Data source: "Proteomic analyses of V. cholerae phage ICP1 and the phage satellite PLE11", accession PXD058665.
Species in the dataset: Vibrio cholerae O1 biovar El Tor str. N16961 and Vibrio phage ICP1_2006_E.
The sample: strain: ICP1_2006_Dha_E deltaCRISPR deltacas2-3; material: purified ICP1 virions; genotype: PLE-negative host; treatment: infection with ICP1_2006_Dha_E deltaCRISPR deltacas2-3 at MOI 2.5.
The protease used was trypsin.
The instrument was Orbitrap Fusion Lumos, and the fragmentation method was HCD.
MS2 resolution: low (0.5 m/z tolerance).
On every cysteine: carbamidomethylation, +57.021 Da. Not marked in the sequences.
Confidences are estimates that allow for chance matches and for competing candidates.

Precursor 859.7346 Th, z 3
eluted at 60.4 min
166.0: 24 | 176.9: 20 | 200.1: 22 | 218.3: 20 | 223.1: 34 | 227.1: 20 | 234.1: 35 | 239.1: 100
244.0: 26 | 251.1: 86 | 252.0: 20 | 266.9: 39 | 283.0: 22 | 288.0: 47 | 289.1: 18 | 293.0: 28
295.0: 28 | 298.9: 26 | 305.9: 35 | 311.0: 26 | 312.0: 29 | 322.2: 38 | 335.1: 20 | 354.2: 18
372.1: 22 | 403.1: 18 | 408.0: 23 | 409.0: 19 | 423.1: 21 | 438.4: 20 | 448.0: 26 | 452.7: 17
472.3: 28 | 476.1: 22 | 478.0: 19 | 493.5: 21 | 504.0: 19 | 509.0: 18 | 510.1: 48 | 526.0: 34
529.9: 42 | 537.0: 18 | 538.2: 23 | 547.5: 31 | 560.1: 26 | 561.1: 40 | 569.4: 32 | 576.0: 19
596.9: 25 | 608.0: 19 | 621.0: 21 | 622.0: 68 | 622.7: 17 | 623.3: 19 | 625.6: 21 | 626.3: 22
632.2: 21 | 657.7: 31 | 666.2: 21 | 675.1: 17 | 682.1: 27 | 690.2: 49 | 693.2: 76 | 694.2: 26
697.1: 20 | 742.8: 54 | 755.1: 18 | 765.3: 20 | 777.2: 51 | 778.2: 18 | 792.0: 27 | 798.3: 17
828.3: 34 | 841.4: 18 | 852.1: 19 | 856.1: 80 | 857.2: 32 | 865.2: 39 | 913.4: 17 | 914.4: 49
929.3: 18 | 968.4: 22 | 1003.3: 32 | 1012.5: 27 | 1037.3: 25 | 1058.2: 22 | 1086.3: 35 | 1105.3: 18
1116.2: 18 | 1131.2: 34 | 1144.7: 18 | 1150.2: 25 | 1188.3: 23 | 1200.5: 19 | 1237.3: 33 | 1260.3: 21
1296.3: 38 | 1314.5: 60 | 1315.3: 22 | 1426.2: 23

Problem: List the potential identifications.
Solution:
- LHAGDQAYM(ox)FLPSDTHSETGQGAK [99%]

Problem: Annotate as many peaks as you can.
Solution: 403.1 y4, 561.1 y6 +TG, 690.2 y7 +E, 777.2 y8 +S, 914.4 y9 +H, 1314.5 y13, 657.7 y13^2+, 251.1 b2 +LH, 322.2 b3 +A, 622.0 b6 +GDQ, 693.2 b7 +A, 856.1 b8 +Y, 1003.3 b9 +M(ox), 1150.2 b10 +F, 632.2 b11^2+ +L, 200.1 y2-18, 476.1 b5-18, 223.1 a2, 694.2 b7 isotope, 778.2 y8 isotope, 857.2 b8 isotope, 1315.3 y13 isotope

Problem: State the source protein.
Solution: Uncharacterized protein ORF127 (ORF127, F1D1F0, Vibrio phage), residues 297 to 320.

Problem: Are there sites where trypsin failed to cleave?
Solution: No missed sites.

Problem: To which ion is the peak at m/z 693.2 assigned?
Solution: The peak at m/z 693.2 belongs to b7, i.e. the first 7 residues (LHAGDQA), charge 1+.